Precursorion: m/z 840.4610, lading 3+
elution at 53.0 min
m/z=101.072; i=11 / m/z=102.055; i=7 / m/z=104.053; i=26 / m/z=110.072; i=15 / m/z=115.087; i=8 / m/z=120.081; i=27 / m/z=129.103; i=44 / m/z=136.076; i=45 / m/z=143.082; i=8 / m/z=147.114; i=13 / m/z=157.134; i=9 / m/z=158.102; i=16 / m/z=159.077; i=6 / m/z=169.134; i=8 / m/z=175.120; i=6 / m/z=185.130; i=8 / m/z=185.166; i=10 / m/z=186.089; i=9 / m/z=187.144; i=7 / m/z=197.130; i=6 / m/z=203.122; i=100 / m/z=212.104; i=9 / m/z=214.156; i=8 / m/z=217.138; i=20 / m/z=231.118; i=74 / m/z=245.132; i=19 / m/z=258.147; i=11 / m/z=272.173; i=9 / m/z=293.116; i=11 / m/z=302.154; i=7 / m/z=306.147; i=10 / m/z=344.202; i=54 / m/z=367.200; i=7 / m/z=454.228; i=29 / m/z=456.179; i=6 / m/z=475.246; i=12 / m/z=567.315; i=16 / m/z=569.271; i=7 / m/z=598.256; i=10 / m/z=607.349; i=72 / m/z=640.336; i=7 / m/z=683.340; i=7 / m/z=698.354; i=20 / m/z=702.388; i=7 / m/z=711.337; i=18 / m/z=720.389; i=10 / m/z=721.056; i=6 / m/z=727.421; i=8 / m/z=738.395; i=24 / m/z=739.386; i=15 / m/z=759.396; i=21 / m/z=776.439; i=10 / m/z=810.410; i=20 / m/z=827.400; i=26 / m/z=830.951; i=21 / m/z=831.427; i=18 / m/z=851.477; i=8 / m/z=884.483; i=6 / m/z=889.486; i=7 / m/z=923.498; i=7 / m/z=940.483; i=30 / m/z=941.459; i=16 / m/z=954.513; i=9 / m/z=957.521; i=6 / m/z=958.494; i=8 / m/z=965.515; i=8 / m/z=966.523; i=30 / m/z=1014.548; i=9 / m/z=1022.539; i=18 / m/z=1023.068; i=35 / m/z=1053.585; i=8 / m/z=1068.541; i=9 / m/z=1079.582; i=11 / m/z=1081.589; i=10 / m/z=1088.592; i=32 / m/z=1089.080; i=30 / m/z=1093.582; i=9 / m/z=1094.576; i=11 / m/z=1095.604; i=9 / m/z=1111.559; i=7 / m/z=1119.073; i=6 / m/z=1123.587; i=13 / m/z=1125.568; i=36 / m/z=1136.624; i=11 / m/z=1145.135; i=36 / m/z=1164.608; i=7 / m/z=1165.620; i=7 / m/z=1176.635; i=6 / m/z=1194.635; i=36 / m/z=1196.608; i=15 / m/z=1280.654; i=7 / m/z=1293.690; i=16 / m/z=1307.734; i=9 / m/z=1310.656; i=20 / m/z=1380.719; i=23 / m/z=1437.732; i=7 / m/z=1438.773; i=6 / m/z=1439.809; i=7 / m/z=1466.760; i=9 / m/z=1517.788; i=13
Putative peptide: MVIMLSTLLHSVATGNLMPSYIK
Conf.: 99%
Molecular formula: C113H191N27O31S3
Share of listed intensity explained: 54%
Bond coverage: 16 of 22
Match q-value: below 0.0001
Neutral mass: 2518.361 Da
Order taken from the database: M1-V2, S6-L8, P19-I22
Interpreted peaks: 147.114 y1, 607.349 y5, 738.395 y6, 851.477 y7, 965.515 y8, 1022.539 y9, 1123.587 y10, 1194.635 y11, 1293.690 y12, 1380.719 y13, 1517.788 y14, 759.396 y14^2, 966.523 y18^2, 1023.068 y19^2, 1088.592 y20^2, 1145.135 y21^2, 231.118 b2, 344.202 b3, 475.246 b4, 889.486 b8, 129.103 y1-18, 720.389 y6-18, 1176.635 y11-18, 957.521 y18-18^2, 1014.548 y19-17^2, 1079.582 y20-18^2, 1136.624 y21-17^2, 1307.734 b12-18, 203.122 a2, 159.077 internal-TG, 217.138 internal-IM-28, 245.132 internal-IM, 258.147 internal-SVA, 104.053 imm(M), 110.072 imm(H), 136.076 imm(Y)
Probably co-isolated: AAYEYLVMLGVNAGQLEMISYGK [z=3] - 143.082 b2, 306.147 b3, 367.200 y3, 567.315 y5, 598.256 b5, 698.354 y6, 711.337 b6, 810.410 b7, 827.400 y7, 940.483 y8, 1068.541 y9, 1111.559 b10, 1125.568 y10, 1196.608 y11, 1310.656 y12

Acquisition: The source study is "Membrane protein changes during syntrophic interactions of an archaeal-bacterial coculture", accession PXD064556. Organisms in this study: Nitratidesulfovibrio vulgaris str. Hildenborough and Methanococcus maripaludis S2. Enzyme used for proteolysis: trypsin. Instrument: Orbitrap Exploris 480, HCD.